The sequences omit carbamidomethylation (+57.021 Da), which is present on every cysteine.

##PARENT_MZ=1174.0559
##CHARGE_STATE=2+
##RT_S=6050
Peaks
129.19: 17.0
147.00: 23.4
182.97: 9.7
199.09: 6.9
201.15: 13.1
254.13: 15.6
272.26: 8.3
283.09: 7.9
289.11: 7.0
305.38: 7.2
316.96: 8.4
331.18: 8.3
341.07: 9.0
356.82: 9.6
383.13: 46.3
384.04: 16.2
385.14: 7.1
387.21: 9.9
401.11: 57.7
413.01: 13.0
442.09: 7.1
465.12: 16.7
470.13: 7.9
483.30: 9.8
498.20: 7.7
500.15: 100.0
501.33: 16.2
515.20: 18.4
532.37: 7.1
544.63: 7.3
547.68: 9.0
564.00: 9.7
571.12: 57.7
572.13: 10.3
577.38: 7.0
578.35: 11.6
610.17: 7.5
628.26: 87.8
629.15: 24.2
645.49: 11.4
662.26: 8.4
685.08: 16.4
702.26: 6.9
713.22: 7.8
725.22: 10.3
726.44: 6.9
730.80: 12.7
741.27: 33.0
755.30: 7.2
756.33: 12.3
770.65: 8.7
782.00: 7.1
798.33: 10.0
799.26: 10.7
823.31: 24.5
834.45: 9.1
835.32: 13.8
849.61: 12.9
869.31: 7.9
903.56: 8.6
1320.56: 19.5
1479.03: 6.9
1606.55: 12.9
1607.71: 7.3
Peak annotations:
147.00 y1 +K
465.12 y4 +CAS
578.35 y5 +L
823.31 y8 +SSA
1320.56 y13
1606.55 y17
401.11 b4
500.15 b5 +V
571.12 b6 +A
628.26 b7 +G
741.27 b8 +L
798.33 b9 +G
869.31 b10 +A
702.26 y14-H2O(2+)
730.80 y15-H2O(2+)
254.13 b3-H2O
383.13 b4-H2O
610.17 b7-H2O
713.22 a8
384.04 b4-H2O 13C
501.33 b5 13C
572.13 b6 13C
629.15 b7 13C
1607.71 y17 13C
First choice: [+42.0106]-AASEVAGLGAGTPSPSESSALCASK
Match confidence: confident
Modified residues: acetylation on the N-terminus
Calculated mass: 2346.1009 Da
Precursor mass error: -1.6 ppm
Backbone bonds with an ion: 12 of 24
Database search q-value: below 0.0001
From protein: RING finger protein 214 (Rnf214, Q8BFU3)
Protein positions: 2-26
Order taken from the database: A1-E4, G11-T12, P13-E17, S18-A20, C22-S24

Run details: organism=Mus musculus. Conditions of this sample: material: foetal testis; time: embryonic day 16.5; genotype: Spocd1 HA-tagged (Spocd1HA/+); treatment: benzonase; extract: anti-HA immunoprecipitation. Enzyme: trypsin. Instrument used: Orbitrap Fusion Lumos. Fragmentation used: HCD. Fragment m/z values are accurate only to about 0.5.